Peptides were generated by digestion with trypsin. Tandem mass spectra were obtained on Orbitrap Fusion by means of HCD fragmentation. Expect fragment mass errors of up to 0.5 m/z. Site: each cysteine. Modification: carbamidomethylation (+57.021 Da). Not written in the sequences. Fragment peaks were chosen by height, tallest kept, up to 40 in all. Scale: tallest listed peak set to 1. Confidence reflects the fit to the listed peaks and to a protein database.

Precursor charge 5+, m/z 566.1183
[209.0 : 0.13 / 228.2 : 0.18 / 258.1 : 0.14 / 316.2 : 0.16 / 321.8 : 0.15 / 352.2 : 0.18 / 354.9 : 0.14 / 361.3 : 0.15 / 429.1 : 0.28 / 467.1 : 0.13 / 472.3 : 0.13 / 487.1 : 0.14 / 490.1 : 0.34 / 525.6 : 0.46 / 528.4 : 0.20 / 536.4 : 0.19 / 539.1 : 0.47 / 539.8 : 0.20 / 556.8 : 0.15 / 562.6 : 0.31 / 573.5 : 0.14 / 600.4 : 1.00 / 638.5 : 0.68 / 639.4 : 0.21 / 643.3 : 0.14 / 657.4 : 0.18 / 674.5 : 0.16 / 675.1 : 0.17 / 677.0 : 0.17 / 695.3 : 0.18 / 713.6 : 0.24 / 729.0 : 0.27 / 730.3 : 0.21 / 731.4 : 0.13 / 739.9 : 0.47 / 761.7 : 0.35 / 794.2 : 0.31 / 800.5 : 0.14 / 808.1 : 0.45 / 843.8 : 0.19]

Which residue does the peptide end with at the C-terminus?
That is lysine (K).

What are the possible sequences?
IPAFVDTGLNLAHVDDVAAGHLLALRK (confidence 0.99)

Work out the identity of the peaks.
* 600.4 = y5
* 713.6 = y6
* 490.1 = y9(2+)
* 525.6 = y10(2+)
* 739.9 = y14(2+)
* 808.1 = y15(2+)
* 539.1 = y15(3+)
* 843.8 = y16(2+)
* 638.5 = y18(3+)
* 695.3 = y20(3+)
* 729.0 = y21(3+)
* 429.1 = b4
* 528.4 = b5
* 643.3 = b6
* 562.6 = precursor-H2O(5+)

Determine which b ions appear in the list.
b4, b5 and b6.

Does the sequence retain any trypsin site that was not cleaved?
It contains 1, located after R26.

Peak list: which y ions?
y5, y6, y9, y10, y14, y15, y16, y18, y20 and y21.